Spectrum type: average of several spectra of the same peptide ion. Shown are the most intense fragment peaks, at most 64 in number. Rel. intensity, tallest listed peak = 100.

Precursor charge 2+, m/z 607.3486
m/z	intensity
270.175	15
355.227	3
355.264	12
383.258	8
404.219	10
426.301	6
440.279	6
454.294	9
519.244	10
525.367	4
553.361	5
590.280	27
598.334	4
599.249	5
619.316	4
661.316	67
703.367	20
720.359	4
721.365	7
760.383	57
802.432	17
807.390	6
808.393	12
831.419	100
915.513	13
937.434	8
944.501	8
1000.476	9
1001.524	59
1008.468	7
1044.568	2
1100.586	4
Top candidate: LVGIAVAADAASR (99%)
Mods: none | Formula: C52H92N16O17 | Share of listed intensity explained: 77%
Ion assignments:
270.175	15	b3
355.227	3	internal-IAVA
355.264	12	a4
383.258	8	b4
404.219	10	y4
426.301	6	a5
440.279	6	unassigned
454.294	9	b5
519.244	10	y5
525.367	4	a6
553.361	5	b6
590.280	27	y6
598.334	4	parent-H2O^2+
599.249	5	unassigned
619.316	4	unassigned
661.316	67	y7
703.367	20	unassigned
720.359	4	unassigned
721.365	7	unassigned
760.383	57	y8
802.432	17	unassigned
807.390	6	unassigned
808.393	12	unassigned
831.419	100	y9
915.513	13	unassigned
937.434	8	unassigned
944.501	8	y10
1000.476	9	unassigned
1001.524	59	y11
1008.468	7	unassigned
1044.568	2	unassigned
1100.586	4	y12

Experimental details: The sample under study is from Zea mays. For these spectra the fragmentation method was CID.